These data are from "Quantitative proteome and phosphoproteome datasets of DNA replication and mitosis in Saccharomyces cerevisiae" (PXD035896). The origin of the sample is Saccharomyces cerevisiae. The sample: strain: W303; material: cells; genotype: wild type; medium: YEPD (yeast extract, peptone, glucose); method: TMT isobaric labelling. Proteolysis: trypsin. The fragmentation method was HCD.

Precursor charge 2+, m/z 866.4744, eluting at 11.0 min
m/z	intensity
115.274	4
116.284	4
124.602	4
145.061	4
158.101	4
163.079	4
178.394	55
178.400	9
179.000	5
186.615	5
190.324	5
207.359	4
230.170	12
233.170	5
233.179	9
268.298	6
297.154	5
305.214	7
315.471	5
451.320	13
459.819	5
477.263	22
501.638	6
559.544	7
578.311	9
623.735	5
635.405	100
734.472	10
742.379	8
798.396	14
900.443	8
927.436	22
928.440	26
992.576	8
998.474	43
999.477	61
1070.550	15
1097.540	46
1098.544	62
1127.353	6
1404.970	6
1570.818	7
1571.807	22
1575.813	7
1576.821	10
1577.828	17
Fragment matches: y1 = 451.320, y3 = 635.405, y4 = 734.472, b2 = 477.263, b3 = 578.311, b5 = 798.396, b6 = 927.436, b7 = 998.474, b8 = 1097.540, cleaved tag = 305.214, b8 13C = 1098.544
Shortlist:
1. (tmtpro)-GDTYGEAVPSK(tmtpro)	secure, 99%
Mods: a TMTpro tag on the N-terminus and a TMTpro tag on K11
Molecular formula: C64[13C]14H124N14[15N]4O25
Mass error: +0.4 ppm
Explained intensity: 48%
Cleavages seen: 7 of 10
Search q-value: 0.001
Taxon: Saccharomyces cerevisiae
Residues the ladder does not order: G1-D2, Y4-G5, P9-S10